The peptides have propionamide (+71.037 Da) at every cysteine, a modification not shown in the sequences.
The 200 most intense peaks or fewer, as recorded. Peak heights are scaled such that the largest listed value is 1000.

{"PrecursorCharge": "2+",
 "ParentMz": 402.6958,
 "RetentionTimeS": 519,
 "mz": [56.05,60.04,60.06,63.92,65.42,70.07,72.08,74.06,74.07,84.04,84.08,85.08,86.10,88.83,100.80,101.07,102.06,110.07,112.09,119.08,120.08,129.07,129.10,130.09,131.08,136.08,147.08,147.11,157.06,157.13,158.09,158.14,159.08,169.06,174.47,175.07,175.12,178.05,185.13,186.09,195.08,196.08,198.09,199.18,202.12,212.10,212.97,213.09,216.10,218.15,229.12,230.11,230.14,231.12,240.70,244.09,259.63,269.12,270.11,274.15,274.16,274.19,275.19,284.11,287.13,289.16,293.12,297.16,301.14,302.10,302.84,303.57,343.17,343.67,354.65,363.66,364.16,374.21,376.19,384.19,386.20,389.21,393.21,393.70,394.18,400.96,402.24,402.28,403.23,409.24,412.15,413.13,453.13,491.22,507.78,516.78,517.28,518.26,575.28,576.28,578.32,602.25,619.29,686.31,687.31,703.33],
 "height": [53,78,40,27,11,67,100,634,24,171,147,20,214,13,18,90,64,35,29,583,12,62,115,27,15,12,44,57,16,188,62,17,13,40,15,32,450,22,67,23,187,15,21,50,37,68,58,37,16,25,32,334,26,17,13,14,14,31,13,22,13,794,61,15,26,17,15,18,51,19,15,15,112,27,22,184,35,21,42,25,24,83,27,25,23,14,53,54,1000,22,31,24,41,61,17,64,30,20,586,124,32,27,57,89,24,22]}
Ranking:
#1 TQGEDVR | 0.99
Mass error: -0.4 ppm
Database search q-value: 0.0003
Taxon: Bos taurus
Observed mass: 803.377 Da
Stretches of unproven order: none
Ions assigned:
mz,ion
72.08,immonium V
74.06,a1
84.04,immonium E-H2O
101.07,immonium Q
102.06,immonium E
112.09,immonium R-NH3
158.09,y1-NH3
175.12,y1
186.09,QG internal
202.12,a2
212.10,b2-H2O
213.09,b2-NH3
230.11,b2
231.12,b2 13C
259.63,y4^2
269.12,b3-H2O
270.11,b3-NH3
274.19,y2
275.19,y2 13C
287.13,b3
302.10,GED internal
343.17,y6-H2O^2
343.67,y6-H2O^2 13C
389.21,y3
394.18,p-NH3^2
518.26,y4
575.28,y5
576.28,y5 13C
686.31,y6-NH3
687.31,y6-NH3 13C
703.33,y6

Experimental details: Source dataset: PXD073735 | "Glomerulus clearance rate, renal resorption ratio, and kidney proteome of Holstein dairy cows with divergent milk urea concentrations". The sample comes from Bos taurus. The sample: strain: German Holstein; material: kidney cortex and medulla; medium: total mixed ration, 15% crude protein. Enzyme used for proteolysis: trypsin. Instrument of acquisition: Q Exactive HF.